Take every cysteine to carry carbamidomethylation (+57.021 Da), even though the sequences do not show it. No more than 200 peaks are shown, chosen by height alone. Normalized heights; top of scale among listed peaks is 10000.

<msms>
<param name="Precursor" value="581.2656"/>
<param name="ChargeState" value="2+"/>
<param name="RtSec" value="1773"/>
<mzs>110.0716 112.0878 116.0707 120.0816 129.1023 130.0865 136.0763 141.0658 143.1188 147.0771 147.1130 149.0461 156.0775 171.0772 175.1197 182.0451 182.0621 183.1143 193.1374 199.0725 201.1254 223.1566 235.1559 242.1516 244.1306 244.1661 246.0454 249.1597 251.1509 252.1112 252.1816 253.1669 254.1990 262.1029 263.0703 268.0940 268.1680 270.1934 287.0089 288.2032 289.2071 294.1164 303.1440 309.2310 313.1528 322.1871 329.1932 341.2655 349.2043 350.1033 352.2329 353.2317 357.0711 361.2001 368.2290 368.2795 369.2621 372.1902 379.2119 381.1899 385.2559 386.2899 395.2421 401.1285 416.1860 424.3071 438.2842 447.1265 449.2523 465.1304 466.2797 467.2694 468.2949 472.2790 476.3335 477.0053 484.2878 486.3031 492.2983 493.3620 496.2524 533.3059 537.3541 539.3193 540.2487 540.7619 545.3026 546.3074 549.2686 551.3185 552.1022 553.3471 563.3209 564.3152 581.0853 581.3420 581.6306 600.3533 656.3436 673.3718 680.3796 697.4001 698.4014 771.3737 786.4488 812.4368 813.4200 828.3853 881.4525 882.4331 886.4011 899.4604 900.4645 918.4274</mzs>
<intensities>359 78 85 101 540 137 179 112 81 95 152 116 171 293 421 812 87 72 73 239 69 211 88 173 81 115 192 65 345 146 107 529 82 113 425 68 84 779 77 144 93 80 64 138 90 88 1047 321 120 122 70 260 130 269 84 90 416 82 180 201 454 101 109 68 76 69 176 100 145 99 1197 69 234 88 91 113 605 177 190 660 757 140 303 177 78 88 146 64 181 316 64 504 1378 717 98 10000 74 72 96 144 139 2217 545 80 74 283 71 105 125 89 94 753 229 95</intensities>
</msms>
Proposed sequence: DM(+15.99)SDPNTPIR [secure]
Error: +3.0 ppm | Protein match: Clathrin heavy chain (cltcb, A0A8M2B3R2) | Location: 54-63 | Termini: one end was not made by the enzyme
Peak labels:
  112.0878 immonium R-NH3
  175.1197 y1+
  199.0725 b2-CH4SO+
  263.0703 b2+
  270.1934 y2-H2O+
  288.2032 y2+
  313.1528 int PNT
  349.2043 y6++
  350.1033 b3+
  368.2290 y3-NH3+
  385.2559 y3+
  401.1285 b4-CH4SO+
  465.1304 b4+
  468.2949 y4-H2O+
  486.3031 y4+
  549.2686 prec-CH4SO++
  600.3533 y5+
  680.3796 y6-NH3+
  697.4001 y6+
  698.4014 y6+ iso1
  812.4368 y7+
  881.4525 y8-H2O+
  882.4331 y8-NH3+
  899.4604 y8+
  900.4645 y8+ iso1

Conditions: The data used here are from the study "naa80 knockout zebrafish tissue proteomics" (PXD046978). The sample is from Danio rerio. Tissue lysis in NP-40 buffer, reduction/alkylation, protein aggregation capture on magnetic beads, trypsin/LysC digestion, C18 desalting; nanoLC 50 cm C18, 195 min gradient, Orbitrap Exploris 480 DDA Top15 HCD. Experimental condition: material: gut; genotype: wild type. Cleavage enzyme: trypsin. Acquired on Orbitrap Exploris 480 with HCD.